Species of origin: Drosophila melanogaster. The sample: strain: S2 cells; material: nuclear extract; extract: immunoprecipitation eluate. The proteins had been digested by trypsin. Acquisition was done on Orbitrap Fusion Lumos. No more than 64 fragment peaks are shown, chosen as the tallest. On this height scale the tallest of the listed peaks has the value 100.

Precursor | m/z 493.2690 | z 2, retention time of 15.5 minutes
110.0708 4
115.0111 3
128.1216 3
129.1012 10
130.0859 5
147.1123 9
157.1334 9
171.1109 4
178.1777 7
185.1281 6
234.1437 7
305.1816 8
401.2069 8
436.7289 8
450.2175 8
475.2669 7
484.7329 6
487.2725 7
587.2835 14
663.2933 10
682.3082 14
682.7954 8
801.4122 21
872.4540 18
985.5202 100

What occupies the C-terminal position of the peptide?
The residue is lysine (K).

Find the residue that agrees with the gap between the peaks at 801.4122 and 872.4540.
The two peaks differ by 71.0418; this matches alanine (A), residue mass 71.0371.

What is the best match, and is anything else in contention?
IATLHSESK (very high, 99%)

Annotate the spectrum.
y7: 801.4122
y8: 872.4540
y5: 587.2835
y1-H2O: 129.1012
a2: 157.1334
y1: 147.1123
y8²⁺: 436.7289
y4: 450.2175
y7²⁺: 401.2069
y2: 234.1437
b2: 185.1281
y1-NH3: 130.0859
imm. H: 110.0708